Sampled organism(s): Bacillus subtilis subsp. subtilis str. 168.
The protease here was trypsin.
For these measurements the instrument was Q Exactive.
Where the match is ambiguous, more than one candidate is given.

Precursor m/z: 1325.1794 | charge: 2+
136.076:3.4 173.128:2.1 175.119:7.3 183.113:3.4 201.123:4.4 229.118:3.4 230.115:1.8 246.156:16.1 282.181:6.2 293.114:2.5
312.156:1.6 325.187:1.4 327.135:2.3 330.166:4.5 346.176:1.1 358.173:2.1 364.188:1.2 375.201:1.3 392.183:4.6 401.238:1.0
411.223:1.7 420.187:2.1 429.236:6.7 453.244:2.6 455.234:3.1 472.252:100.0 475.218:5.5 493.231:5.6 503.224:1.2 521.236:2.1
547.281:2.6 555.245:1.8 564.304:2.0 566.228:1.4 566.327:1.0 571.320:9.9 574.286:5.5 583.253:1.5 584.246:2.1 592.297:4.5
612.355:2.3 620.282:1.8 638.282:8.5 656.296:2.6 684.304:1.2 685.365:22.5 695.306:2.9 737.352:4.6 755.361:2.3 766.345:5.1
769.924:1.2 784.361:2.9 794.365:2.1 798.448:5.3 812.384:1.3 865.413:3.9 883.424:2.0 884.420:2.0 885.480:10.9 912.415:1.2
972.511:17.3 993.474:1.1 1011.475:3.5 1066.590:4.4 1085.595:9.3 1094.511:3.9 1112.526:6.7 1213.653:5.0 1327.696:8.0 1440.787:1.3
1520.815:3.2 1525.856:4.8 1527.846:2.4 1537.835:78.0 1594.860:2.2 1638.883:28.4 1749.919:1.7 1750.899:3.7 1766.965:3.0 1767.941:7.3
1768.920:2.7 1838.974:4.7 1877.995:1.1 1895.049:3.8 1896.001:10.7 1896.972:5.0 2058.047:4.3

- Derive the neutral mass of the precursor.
  2648.344 Da, calculated as (m/z − 1.00728) × 2.

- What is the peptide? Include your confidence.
  VTVEYYGAQTPLNQLSSINVPEAR [high]

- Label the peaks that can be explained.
  136.076,Y immonium
173.128,a2
175.119,y1
183.113,b2-H2O
201.123,b2
229.118,int. VE
230.115,int. QT
246.156,y2
282.181,b3-H2O
293.114,int. EY
312.156,int. TVE-H2O
325.187,int. PLN
327.135,int. YY
330.166,int. TVE
358.173,y3-NH3
375.201,y3
392.183,int. VEY
401.238,a4
411.223,b4-H2O
420.187,int. YGAQ
429.236,b4
453.244,int. PLNQ
472.252,y4
493.231,int. TVEY
555.245,int. VEYY
564.304,a5
566.327,int. PLNQL
571.320,y5
574.286,b5-H2O
592.297,b5
685.365,y6
737.352,b6-H2O
755.361,b6
798.448,y7
812.384,b7
865.413,b8-H2O
883.424,b8
884.420,b8 iso1
885.480,y8
972.511,y9
993.474,b9-H2O
1011.475,b9
1085.595,y10
1094.511,b10-H2O
1112.526,b10
1213.653,y11
1327.696,y12
1440.787,y13
1520.815,y14-NH3
1537.835,y14
1638.883,y15
1749.919,y16-NH3
2058.047,y19

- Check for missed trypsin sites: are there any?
  None were missed.

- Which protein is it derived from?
  Ribosome-recycling factor (frr, P81101), residues 40 to 63.

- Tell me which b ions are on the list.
  b2, b4, b5, b6, b7, b8, b9 and b10.